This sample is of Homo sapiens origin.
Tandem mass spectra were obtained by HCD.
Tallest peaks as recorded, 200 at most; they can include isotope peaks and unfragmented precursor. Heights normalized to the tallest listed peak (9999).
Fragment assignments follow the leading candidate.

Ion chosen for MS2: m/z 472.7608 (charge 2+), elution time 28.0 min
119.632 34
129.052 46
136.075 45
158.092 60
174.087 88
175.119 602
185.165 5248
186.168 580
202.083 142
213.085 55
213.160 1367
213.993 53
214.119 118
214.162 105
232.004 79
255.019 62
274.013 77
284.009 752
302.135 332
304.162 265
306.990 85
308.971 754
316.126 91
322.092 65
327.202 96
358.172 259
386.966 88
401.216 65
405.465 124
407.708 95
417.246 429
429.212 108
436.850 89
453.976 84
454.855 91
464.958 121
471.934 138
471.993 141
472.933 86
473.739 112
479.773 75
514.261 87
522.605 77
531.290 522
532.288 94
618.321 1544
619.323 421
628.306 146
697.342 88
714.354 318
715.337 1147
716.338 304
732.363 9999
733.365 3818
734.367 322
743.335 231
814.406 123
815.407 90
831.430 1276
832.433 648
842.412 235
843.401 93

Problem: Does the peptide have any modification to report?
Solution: No modifications to list.

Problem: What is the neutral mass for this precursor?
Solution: By the relation M = (m/z − 1.00728) × 2, M is 943.507 Da.

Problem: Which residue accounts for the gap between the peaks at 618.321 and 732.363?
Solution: For a gap of 114.042, the match is asparagine (N), with residue mass 114.043.

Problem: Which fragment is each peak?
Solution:
158.092 y1-NH3
174.087 int(NS-CO)
175.119 y1
185.165 a2
186.168 a2+i
202.083 int(NS)
213.160 b2
214.119 int(VN)
214.162 b2+i
304.162 y2
316.126 int(NSN)
327.202 b3
358.172 y6-NH3^2
407.708 y7-NH3^2
417.246 y3
429.212 int(NSNL)
514.261 y4-NH3
531.290 y4
618.321 y5
619.323 y5+i
714.354 y6-H2O
715.337 y6-NH3
716.338 y6-NH3+i
732.363 y6
733.365 y6+i
734.367 y6+2i
814.406 y7-NH3
815.407 y7-NH3+i
831.430 y7
832.433 y7+i

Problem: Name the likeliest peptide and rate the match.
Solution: {"LVNSNLER": "confident, 99%"}